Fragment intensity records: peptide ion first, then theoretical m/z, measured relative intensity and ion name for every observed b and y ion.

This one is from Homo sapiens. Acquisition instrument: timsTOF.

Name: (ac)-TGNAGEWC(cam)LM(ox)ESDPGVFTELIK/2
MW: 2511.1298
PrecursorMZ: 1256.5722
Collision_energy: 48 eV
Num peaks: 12
443.188 70 b5
603.371 96 y5
750.440 88 y6
758.310 43 b7
918.341 38 b8
1003.582 97 y9
1031.425 51 b9
1118.609 29 y10
1178.460 100 b10
1334.684 62 y12
1394.535 46 b12
1509.562 30 b13

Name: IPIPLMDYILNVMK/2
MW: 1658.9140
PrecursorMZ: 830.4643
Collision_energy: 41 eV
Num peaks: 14
324.228 100 b3
491.265 55 y4
534.365 22 b5
604.349 28 y5
665.405 56 b6
717.433 30 y6
780.432 31 b7
880.496 23 y7
943.496 29 b8
995.523 27 y8
1056.580 32 b9
1126.563 22 y9
1239.648 23 y10
1336.700 47 y11

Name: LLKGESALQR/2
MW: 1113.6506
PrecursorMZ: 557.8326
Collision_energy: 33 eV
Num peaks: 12
303.178 9 y2
412.292 12 b4
416.262 15 y3
487.299 25 y4
541.334 10 b5
574.331 14 y5
628.366 6 b6
699.404 8 b7
703.373 31 y6
760.395 100 y7
888.490 27 y8
1001.574 10 y9